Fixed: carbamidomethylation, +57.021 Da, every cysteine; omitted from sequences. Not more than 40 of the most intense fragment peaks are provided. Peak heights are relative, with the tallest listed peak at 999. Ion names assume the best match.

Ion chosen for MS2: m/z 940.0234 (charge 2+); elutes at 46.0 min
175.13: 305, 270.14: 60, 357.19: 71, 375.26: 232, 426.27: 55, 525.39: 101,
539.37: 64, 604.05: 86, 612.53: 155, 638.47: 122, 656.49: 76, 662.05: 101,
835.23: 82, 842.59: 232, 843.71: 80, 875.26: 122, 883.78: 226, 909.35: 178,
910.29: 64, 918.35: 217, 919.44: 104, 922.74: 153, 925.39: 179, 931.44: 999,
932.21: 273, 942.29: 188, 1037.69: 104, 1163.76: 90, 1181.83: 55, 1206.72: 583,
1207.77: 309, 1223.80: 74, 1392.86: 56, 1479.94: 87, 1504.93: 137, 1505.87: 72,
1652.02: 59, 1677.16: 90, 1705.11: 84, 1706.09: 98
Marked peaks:
175.13: y1
270.14: y2-H2O
357.19: y3-H2O
375.26: y3
539.37: b6-H2O
612.53: y10++
638.47: b7-H2O
656.49: b7
662.05: y11++
835.23: y15++
842.59: y7
843.71: y7 M+1
883.78: y16++
931.44: precursor-H2O++
1037.69: b10
1206.72: y10-NH3
1207.77: y10-NH3 M+1
1223.80: y10
1392.86: y12-NH3
1479.94: y13-NH3
1504.93: b14
1505.87: b14 M+1
1652.02: y15-NH3
1705.11: b16
1706.09: b16 M+1
Top candidate: IPTASSVPQRPLQESLR
How sure: 90%
Next best: none close
Modifications: none | Monoisotopic mass: 1878.0323 Da | Precursor error: -0.0 ppm | Matched intensity: 70% | Protein match: Uncharacterized protein (TGME49_230340, S8GB40) | Organism: Toxoplasma gondii | Neutral mass: 1878.032 Da

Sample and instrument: Species sampled: Toxoplasma gondii. Enzyme used for proteolysis: trypsin. Mass spectrometer: Orbitrap Eclipse. The fragment scans are low resolution (about ±0.5 m/z).